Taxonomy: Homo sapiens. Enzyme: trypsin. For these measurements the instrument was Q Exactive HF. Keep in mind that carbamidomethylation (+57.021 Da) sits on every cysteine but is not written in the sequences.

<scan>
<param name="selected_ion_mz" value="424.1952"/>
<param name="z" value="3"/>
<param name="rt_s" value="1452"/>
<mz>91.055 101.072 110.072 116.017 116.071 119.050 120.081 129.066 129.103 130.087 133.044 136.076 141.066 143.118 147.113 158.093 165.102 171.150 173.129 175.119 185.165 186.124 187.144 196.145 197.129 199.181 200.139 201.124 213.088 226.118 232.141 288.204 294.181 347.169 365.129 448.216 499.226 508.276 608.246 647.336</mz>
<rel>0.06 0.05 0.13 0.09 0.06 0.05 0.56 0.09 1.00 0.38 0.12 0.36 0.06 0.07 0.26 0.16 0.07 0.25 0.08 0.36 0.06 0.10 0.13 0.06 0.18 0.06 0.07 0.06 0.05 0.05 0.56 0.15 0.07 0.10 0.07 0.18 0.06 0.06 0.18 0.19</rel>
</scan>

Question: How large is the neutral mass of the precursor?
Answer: From (m/z − 1.00728) × 3 we get 1269.564 Da.

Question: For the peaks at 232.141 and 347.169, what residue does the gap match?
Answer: Difference 115.028, in line with aspartate (D) (residue mass 115.027).

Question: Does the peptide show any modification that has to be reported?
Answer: No modification to report.

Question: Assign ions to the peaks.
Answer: y1 = 175.119, y2 = 232.141, y3 = 347.169, y4 = 448.216, y5 = 608.246, b2 = 200.139, y1-NH3 = 158.093, b3-H2O++ = 165.102, int FCG = 365.129, imm(F) = 120.081, imm(C(cam)) = 133.044

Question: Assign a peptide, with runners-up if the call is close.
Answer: AKFCGVCTDGR (0.99)

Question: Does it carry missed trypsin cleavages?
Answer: 1 altogether: after K2.

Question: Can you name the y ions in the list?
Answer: y1, y2, y3, y4 and y5.

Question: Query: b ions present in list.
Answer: b2.

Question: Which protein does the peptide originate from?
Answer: CCN family member 2 (CCN2, P29279), residues 281 to 291.